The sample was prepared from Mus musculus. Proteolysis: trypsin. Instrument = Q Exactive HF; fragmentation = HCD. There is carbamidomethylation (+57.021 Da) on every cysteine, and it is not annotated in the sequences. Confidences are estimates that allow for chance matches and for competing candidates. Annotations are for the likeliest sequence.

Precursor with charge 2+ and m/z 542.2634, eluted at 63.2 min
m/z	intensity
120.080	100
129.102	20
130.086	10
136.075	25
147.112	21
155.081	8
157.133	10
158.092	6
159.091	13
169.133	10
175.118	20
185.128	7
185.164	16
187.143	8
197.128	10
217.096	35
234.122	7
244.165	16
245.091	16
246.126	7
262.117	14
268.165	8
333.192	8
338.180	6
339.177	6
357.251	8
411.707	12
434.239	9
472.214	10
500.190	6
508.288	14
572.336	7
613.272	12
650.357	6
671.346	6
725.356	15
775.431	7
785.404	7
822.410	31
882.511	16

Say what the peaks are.
- 120.080: immonium F
- 822.410: y7
- 147.112: y1
- 129.102: y1-H2O
- 245.091: b2-NH3
- 725.356: y6
- 262.117: b2
- 159.091: immonium W
- 411.707: y7^2
- 130.086: y1-NH3
- 434.239: y3
- 155.081: int(PG)
- 333.192: y2
- 234.122: a2

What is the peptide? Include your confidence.
FNPGSFTWK (99%)
Probably co-isolated: M(ox)THNLLLNYGLYR, charge 3, m/z 541.95; its peaks: y1 175.118, y2 338.180, b4 500.190, y4 508.288, b5 613.272, y5 671.346